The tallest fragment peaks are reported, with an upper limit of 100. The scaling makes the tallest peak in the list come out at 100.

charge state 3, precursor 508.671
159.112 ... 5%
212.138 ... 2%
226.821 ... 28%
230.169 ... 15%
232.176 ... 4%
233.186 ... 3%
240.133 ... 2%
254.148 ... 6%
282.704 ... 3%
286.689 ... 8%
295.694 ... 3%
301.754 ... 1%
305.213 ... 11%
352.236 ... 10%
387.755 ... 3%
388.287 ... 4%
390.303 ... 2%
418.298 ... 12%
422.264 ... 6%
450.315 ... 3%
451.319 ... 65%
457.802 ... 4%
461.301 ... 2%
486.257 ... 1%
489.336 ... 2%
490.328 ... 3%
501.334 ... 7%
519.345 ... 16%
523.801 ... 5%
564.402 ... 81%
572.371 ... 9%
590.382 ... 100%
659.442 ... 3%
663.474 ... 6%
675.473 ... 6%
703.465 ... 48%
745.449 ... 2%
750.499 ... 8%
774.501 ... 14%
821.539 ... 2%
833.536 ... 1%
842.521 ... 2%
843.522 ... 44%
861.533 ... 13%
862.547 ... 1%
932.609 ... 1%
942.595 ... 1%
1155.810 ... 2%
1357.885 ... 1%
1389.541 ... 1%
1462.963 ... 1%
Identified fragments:
451.319 → y1 +K(tmtpro)
564.402 → y2 +L
282.704 → y2(2+)
663.474 → y3 +V
750.499 → y4 +S
821.539 → y5 +A
418.298 → b1 +(tmtpro)-L
519.345 → b2 +T
590.382 → b3 +A
703.465 → b4 +L
774.501 → b5 +A
861.533 → b6 +S
501.334 → b2-18
572.371 → b3-18
843.522 → b6-18
942.595 → b7-18
390.303 → a1
675.473 → a4
833.536 → a6
305.213 → cleaved tag
Putative peptide: (tmtpro)-LTALASVLK(tmtpro), 0.99
Molecular formula: C58[13C]14H128N12[15N]4O18; Explained intensity: 77%; Bond coverage: 8 of 8; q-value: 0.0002; Neutral mass: 1522.991 Da

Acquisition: Protein cleavage by trypsin. Instrument of acquisition: Orbitrap Fusion Lumos.